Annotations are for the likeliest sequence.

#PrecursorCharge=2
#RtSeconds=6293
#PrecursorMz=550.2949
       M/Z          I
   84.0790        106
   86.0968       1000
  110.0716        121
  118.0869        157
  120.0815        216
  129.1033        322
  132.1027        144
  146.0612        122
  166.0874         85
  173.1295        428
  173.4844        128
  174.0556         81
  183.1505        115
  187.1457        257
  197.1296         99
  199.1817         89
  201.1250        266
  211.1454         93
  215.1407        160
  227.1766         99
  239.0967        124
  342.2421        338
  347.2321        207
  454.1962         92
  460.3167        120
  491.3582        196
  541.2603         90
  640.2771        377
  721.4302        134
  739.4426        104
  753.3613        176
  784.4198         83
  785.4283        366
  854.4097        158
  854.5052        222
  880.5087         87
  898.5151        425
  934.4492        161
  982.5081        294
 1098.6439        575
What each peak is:
m/z 86.0968: imm. L/I
m/z 640.2771: b5
m/z 982.5081: b8
m/z 347.2321: y3
m/z 753.3613: b6
m/z 854.4097: b7
m/z 118.0869: y1
m/z 460.3167: y4
m/z 197.1296: a2
m/z 454.1962: b4
Peptide: [-17.0265]-QLDNWLTKV
Confidence in the match: confident
Calculated mass: 1098.5710 Da; Precursor mass error: +3.9 ppm; Share of listed intensity explained: 32%; Bonds covered: 5 of 8; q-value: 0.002; Organism: Homo sapiens

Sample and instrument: Sample origin: Homo sapiens. Recorded for this sample: run type: fraction series; strain: SK-N-MC expressing HLA-A*02:01; material: cells; health: Ewing sarcoma; treatment: untreated; extract: HLA class I peptides (bb7.2 immunoprecipitation); fraction: 8. Which protease was used? None; the peptides were measured undigested. Recorded on Orbitrap Fusion.